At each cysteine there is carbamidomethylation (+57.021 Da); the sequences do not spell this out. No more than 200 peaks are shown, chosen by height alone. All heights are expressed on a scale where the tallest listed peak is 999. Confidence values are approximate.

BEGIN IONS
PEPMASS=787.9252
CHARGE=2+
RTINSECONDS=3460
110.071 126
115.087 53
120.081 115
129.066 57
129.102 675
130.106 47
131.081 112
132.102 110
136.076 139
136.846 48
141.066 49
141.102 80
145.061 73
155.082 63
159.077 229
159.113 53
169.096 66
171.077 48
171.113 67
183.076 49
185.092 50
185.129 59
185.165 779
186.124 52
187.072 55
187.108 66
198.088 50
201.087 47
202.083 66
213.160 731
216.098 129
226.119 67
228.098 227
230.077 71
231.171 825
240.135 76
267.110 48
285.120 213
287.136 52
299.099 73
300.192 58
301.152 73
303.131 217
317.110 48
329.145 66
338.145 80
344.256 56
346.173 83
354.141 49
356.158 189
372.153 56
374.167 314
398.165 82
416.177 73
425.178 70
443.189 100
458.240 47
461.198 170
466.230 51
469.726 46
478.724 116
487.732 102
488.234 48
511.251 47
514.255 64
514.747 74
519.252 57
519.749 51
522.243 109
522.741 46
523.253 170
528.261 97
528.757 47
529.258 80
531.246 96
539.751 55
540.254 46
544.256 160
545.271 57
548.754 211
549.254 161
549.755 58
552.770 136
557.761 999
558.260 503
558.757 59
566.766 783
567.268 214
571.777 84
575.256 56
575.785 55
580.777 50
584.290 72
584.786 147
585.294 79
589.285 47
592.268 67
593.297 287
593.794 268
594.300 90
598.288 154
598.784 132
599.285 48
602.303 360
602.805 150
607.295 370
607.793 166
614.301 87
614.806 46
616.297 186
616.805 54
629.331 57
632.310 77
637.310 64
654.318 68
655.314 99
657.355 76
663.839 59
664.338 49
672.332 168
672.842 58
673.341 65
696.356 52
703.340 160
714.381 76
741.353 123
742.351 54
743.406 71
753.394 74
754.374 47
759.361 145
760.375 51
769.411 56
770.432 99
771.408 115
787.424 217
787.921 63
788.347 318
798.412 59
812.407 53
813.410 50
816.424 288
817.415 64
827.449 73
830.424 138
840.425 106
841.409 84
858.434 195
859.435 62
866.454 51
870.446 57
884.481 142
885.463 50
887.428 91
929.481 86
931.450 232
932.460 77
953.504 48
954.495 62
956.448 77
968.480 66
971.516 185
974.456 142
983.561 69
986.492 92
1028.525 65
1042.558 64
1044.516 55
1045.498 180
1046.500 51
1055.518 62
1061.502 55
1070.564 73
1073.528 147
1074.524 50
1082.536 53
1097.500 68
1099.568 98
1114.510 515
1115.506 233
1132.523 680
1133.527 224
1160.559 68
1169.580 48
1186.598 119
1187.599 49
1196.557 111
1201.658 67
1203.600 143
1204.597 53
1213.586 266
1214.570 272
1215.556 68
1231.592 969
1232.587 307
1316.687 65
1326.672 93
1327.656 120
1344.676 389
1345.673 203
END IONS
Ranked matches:
* ASSGASGGKIDNSVLVL - confident, 99%
PTMs: none
Chemical formula: C66H115N19O25
Error: +3.0 ppm
Cleavages seen: 12 of 16
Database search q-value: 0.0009
Organism: Homo sapiens
Measured neutral mass: 1573.836 Da
Assignments: y1+ = 132.10, y2+ = 231.17, y3+ = 344.26, b2+ = 159.08, b4+ = 303.13, b5+ = 374.17, b6+ = 461.20, b9+ = 703.34, b10+ = 816.42, b11+ = 931.45, b11++ = 466.23, b12+ = 1045.50, b12++ = 523.25, b13+ = 1132.52, b13++ = 566.77, b14+ = 1231.59, b14++ = 616.30, b15+ = 1344.68, b15++ = 672.84, y2-H2O+ = 213.16, y16-H2O++ = 743.41, b2-H2O+ = 141.07, b3-H2O+ = 228.10, b4-H2O+ = 285.12, b5-H2O+ = 356.16, b6-H2O+ = 443.19, b10-H2O+ = 798.41, b13-H2O+ = 1114.51, b13-H2O++ = 557.76, b14-H2O+ = 1213.59, b14-NH3+ = 1214.57, b14-H2O++ = 607.30, b15-H2O+ = 1326.67, b15-NH3+ = 1327.66, b15-H2O++ = 663.84, a2+ = 131.08, a5+ = 346.17, a14+ = 1203.60, a15+ = 1316.69, p++ = 787.92, int GA = 129.07, int SG = 145.06, int SV-CO = 159.11, int SV-H2O = 169.10, int GK = 186.12, int SV = 187.11, int SGA-H2O = 198.09, int NS = 202.08, int SGA = 216.10, int DN = 230.08, int DNS-H2O = 299.10, int SVL = 300.19, int NSV = 301.15, int DNS = 317.11, int DNSV = 416.18, b13-H2O++ 13C = 558.26, b13-H2O++ 13C2 = 558.76, b13++ 13C = 567.27, b14-H2O++ 13C = 607.79, b15-H2O++ 13C = 664.34, b15++ 13C = 673.34, b11+ 13C = 932.46, b12+ 13C = 1046.50, b13-H2O+ 13C = 1115.51, b13+ 13C = 1133.53, a14+ 13C = 1204.60, b14+ 13C = 1232.59, b15+ 13C = 1345.67

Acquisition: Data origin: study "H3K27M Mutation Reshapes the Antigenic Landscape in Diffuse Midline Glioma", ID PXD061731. The sample was obtained from Homo sapiens. The sample: strain: BT245; material: cells; genotype: H3K27M knockout (mutant H3F3A allele disrupted); health: diffuse midline glioma, H3K27-altered; treatment: untreated; medium: tumour stem medium; extract: HLA class I immunoprecipitation (W6/32). Data were acquired on peptides that had not been treated with a protease. Mass spectrometer Orbitrap Exploris 480, fragmentation HCD.